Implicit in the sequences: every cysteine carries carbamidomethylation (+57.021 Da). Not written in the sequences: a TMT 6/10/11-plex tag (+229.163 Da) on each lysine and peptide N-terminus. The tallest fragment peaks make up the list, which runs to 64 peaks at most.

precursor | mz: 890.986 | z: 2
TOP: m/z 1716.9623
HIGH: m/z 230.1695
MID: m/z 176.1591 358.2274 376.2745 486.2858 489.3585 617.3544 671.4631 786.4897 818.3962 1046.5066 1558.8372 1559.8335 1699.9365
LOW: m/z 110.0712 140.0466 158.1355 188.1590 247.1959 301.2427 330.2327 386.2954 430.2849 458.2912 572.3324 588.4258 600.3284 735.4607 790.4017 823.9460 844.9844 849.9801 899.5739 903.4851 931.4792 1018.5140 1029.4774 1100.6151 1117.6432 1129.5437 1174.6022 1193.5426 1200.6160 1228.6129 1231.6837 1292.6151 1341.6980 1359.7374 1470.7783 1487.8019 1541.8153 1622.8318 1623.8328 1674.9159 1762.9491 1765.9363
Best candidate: QQNW[Dioxidation]IDM[Oxidation]VLK [0.90]
Mods: dioxidation on W4 and oxidation on M7 | Monoisotopic mass: 1779.9595 Da | Share of listed intensity explained: 46% | Cleavages seen: 9 of 9 | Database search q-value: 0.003 | Organism: Nematostella vectensis | Stretches of unproven order: none
Matched peaks:
tag ion: 230.1695
a1+: 330.2327
b1+: 358.2274
y1+: 376.2745
a2+: 458.2912
b2+: 486.2858
y2+: 489.3585
a3+: 572.3324
y3+: 588.4258
b3+: 600.3284
y4-CH4SO+: 671.4631
y4+: 735.4607
y5-CH4SO+: 786.4897
a4+: 790.4017
b4+: 818.3962
y6-CH4SO+: 899.5739
a5+: 903.4851
b5+: 931.4792
a6+: 1018.5140
b6-NH3+: 1029.4774
b6+: 1046.5066
y7-CH4SO+: 1117.6432
b7-CH4SO+: 1129.5437
b7+: 1193.5426
b8-CH4SO+: 1228.6129
y8-CH4SO+: 1231.6837
b8+: 1292.6151
b9-CH4SO+: 1341.6980
y9-CH4SO+: 1359.7374

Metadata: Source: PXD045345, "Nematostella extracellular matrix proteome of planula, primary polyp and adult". Organism(s): Nematostella vectensis. Sample conditions: material: decellularized mesoglea (extracellular matrix). Digestion enzyme: trypsin. Instrument: Q Exactive.